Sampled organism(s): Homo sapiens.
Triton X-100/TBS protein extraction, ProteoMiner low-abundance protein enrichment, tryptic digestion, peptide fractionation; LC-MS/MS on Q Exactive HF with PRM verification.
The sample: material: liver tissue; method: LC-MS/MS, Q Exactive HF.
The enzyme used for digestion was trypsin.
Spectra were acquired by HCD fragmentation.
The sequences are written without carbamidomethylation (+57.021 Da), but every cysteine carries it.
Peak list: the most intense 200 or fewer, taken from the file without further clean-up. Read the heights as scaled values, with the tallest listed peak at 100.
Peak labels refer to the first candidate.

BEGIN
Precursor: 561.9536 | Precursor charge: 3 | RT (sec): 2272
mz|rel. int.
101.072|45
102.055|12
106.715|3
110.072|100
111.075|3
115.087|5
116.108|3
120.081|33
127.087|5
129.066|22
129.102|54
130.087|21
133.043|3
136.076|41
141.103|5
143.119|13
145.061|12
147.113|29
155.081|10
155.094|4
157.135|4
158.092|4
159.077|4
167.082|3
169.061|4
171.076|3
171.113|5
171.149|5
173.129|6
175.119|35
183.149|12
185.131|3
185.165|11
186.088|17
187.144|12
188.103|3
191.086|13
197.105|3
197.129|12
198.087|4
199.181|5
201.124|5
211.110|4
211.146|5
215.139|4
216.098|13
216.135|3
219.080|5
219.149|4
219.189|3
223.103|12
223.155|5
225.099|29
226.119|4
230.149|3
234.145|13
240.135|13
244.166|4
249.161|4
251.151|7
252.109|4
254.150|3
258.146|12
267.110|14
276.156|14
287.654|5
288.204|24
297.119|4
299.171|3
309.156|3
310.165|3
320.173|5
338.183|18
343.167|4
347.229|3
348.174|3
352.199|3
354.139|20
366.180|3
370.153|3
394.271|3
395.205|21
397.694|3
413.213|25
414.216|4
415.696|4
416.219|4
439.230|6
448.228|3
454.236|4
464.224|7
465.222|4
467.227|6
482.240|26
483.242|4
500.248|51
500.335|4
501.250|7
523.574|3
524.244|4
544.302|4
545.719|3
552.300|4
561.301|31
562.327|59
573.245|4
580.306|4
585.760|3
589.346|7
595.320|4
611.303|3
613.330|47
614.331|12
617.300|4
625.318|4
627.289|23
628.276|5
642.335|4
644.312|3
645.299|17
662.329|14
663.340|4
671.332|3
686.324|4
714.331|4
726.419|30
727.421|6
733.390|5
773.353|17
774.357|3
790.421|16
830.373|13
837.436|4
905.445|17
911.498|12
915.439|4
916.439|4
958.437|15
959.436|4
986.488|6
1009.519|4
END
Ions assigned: imm H at 110.07, y1-H2O at 129.10, y4 at 500.25, y5 at 613.33, imm Q at 101.07, imm Y at 136.08, y6 at 726.42, y1 at 147.11, internal HS at 225.10, b4 at 482.24, y3 at 413.21, b5-H2O at 627.29, b3 at 395.21, y1-NH3 at 130.09, internal SHE at 354.14, internal IHS at 338.18, b6 at 773.35, b5 at 645.30, internal QG at 186.09, b8 at 958.44, internal HE at 267.11, y2 at 276.16, b2-H2O at 240.14, b7 at 830.37, b2 at 258.15, y5 isotope at 614.33, b1 at 145.06, y8 at 911.50, imm E at 102.06, internal IH at 251.15, b4-H2O at 464.22, internal IHSY at 501.25, internal IS-CO at 173.13, internal ISHE at 467.23, y6 isotope at 727.42, internal IS at 201.12, internal IH-CO at 223.16, internal IHS-H2O at 320.17, y7-NH3 at 837.44, b8 isotope at 959.44, b7 2+ at 415.70, y3 isotope at 414.22, internal QG-CO at 158.09, b4 isotope at 483.24, y5-H2O at 595.32, b6 isotope at 774.36, internal GQI at 299.17, a2 at 230.15, internal HS-CO at 197.11, imm H isotope at 111.08
Shortlist:
- (+43.01)-TIHSYQGQIISHEK (0.99)
Monoisotopic mass: 1682.8376 Da | Observed mass: 1682.839 Da | Residues whose order the peaks leave open: none